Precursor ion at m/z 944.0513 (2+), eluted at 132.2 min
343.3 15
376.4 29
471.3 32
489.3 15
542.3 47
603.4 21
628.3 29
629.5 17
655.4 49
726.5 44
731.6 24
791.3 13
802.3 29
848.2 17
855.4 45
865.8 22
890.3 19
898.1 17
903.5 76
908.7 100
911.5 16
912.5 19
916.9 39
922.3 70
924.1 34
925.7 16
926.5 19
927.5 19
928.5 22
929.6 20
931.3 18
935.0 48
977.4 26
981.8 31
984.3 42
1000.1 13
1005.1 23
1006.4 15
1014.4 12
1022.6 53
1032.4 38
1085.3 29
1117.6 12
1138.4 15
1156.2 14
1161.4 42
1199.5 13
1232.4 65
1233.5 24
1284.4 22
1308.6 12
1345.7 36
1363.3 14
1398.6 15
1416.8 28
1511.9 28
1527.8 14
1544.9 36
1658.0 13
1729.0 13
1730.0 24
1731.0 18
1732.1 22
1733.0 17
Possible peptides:
#1 [TMT6plex]-IQALAEETAQNLK[TMT6plex], confident
Calculated mass: 1886.0879 Da | Error: +0.1 ppm | Explained intensity: 47% | Observed mass: 1886.088 Da | Order not fixed by the main ion series: none
Peaks accounted for:
343.3 15 b1
376.4 29 y1
471.3 32 b2
489.3 15 y2
542.3 47 b3
603.4 21 y3
628.3 29 none
629.5 17 none
655.4 49 b4
726.5 44 b5
731.6 24 y4
791.3 13 none
802.3 29 y5
848.2 17 none
855.4 45 b6
865.8 22 none
890.3 19 none
898.1 17 none
903.5 76 y6
908.7 100 none
911.5 16 none
912.5 19 none
916.9 39 none
922.3 70 none
924.1 34 none
925.7 16 none
926.5 19 none
927.5 19 none
928.5 22 none
929.6 20 none
931.3 18 none
935.0 48 p-H2O++
977.4 26 none
981.8 31 none
984.3 42 b7
1000.1 13 none
1005.1 23 none
1006.4 15 none
1014.4 12 none
1022.6 53 none
1032.4 38 y7
1085.3 29 none
1117.6 12 none
1138.4 15 none
1156.2 14 none
1161.4 42 y8
1199.5 13 none
1232.4 65 y9
1233.5 24 y9 isotope
1284.4 22 none
1308.6 12 none
1345.7 36 y10
1363.3 14 none
1398.6 15 b11
1416.8 28 y11
1511.9 28 b12
1527.8 14 y12-NH3
1544.9 36 y12
1658.0 13 none
1729.0 13 none
1730.0 24 none
1731.0 18 none
1732.1 22 none
1733.0 17 none

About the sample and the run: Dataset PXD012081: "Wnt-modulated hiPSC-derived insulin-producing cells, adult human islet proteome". The sample was obtained from Homo sapiens. The proteins had been digested by trypsin. The peptide ions were fragmented by CID; the mass spectrometer was Orbitrap Fusion. Expect fragment mass errors of up to 0.5 m/z.